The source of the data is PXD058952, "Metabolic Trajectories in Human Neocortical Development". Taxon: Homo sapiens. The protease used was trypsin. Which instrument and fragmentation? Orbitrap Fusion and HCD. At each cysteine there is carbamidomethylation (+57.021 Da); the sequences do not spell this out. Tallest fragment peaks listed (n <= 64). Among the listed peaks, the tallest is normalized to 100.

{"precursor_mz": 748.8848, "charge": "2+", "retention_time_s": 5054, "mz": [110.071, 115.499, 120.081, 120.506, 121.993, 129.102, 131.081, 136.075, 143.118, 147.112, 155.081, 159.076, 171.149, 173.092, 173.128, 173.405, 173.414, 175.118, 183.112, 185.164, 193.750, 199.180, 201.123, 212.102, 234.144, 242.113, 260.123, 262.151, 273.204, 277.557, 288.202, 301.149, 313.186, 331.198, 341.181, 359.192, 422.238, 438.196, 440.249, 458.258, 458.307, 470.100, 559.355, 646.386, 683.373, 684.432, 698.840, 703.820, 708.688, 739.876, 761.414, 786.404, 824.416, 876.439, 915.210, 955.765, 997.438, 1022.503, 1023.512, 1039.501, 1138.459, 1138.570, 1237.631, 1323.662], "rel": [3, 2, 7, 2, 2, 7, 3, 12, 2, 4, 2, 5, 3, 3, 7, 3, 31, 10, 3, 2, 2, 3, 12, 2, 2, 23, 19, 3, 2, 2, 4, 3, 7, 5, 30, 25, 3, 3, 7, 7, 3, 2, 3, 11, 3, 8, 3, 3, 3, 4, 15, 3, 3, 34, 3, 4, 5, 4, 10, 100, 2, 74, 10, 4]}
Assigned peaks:
175.118 y1
288.202 y2
458.307 y4
559.355 y5
646.386 y6
761.414 y7
876.439 y8
1039.501 y9
1138.570 y10
1237.631 y11
159.076 b2
260.123 b3
359.192 b4
458.258 b5
242.113 b3-H2O
341.181 b4-H2O
440.249 b5-H2O
131.081 a2
331.198 a4
739.876 parent-H2O++
155.081 AT-H2O internal
173.092 AT internal
173.128 TV-CO internal
183.112 TV-H2O internal
201.123 TV internal
136.075 imm(Y)
Potential peptides:
* SATVVYDDSTGLIR (prob. 99%)
Mods: none; Chemical formula: C64H105N17O24; Error: +2.1 ppm; Cleavages seen: 11 of 13; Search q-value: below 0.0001; From protein: Glutamate receptor ionotropic, kainate 3 (GRIK3, Q13003); Residues: 174-187; Taxon: Homo sapiens; Order not shown by the fragments: S1-A2, G11-L12